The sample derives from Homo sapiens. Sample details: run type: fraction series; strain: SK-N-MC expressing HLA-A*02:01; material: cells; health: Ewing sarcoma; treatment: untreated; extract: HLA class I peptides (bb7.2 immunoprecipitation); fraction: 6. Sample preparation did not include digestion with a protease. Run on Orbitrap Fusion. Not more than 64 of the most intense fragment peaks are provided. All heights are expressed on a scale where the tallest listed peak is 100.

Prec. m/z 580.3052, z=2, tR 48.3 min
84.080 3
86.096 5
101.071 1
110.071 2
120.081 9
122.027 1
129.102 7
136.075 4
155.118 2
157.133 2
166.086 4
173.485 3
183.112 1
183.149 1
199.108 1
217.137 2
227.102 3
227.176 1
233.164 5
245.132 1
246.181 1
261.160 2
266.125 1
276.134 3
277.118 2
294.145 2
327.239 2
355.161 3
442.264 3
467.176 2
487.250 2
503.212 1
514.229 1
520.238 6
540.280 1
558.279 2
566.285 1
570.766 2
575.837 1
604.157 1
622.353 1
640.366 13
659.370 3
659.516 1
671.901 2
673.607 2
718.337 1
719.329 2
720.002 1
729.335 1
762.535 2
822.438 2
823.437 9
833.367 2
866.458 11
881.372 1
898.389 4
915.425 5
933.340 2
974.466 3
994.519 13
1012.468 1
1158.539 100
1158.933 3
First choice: KVVDPTPEQF, 99%
Mods: none; Monoisotopic mass: 1158.5921 Da; Share of listed intensity explained: 28%; Backbone bonds with an ion: 5 of 9; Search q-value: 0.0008; From protein: RAF proto-oncogene serine/threonine-protein kinase (RAF1, P04049); Location: 378-387; Protein's organism: Homo sapiens; Order taken from the database: K1-V3, P5-T6, P7-E8
Ions assigned: b6 640.366; b9 994.519; b8 866.458; imm(F) 120.081; y4 520.238; y1 166.086; imm(K-NH3) 84.080; y2-H2O 276.134; b4 442.264; internal PEQ 355.161; y2-NH3 277.118; b3 327.239; y7 833.367; y2 294.145; b5-H2O²⁺ 261.160; b6-H2O 622.353; imm(Q) 101.071; y6 718.337; y4-NH3 503.212